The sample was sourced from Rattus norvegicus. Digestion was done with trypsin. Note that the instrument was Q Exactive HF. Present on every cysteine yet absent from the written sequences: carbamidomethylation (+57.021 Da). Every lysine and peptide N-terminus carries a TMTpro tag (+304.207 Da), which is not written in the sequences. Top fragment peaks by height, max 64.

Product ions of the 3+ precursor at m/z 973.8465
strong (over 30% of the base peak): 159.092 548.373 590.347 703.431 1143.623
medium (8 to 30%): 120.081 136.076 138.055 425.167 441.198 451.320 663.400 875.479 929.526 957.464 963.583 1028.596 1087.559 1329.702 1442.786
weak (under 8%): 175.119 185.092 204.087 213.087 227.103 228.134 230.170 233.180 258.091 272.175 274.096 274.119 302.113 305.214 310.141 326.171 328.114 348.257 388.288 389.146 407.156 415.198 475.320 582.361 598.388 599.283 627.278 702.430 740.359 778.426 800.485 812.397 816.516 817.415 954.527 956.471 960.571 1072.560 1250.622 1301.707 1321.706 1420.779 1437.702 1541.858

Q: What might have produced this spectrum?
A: GLDIPEVDWIVQYDPPDDPK
Probability: 0.99

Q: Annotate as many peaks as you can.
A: [(451.320, "y1"), (548.373, "y2"), (663.400, "y3"), (778.426, "y4"), (875.479, "y5"), (1087.559, "y7"), (1250.622, "y8"), (475.320, "b2"), (590.347, "b3"), (703.431, "b4"), (800.485, "b5"), (929.526, "b6"), (1028.596, "b7"), (1143.623, "b8"), (1329.702, "b9"), (1442.786, "b10"), (1541.858, "b11"), (954.527, "y6-H2O"), (1301.707, "a9"), (185.092, "int(DP-CO)"), (213.087, "int(DP)"), (227.103, "int(PE)"), (228.134, "int(VQ)"), (274.119, "int(DW-CO)"), (302.113, "int(DW)"), (310.141, "int(DPP)"), (326.171, "int(DIP)"), (328.114, "int(PDD)"), (407.156, "int(QYD)"), (415.198, "int(DWI)"), (425.167, "int(DPPD)"), (441.198, "int(PEVD)"), (627.278, "int(PEVDW)"), (740.359, "int(PEVDWI)"), (136.076, "Y immonium"), (159.092, "W immonium"), (305.214, "whole tag")]

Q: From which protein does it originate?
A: ATP-dependent RNA helicase (Ddx18, Q5XHY0), residues 492 to 511.

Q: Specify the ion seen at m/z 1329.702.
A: The ion b9 gives the peak at m/z 1329.702; it corresponds to the first 9 residues (GLDIPEVDW), charge 1+.

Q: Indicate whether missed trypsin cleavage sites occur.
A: Missed cleavages: none.

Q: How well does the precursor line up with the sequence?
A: -0.8 ppm, based on a calculated m/z of 973.8472.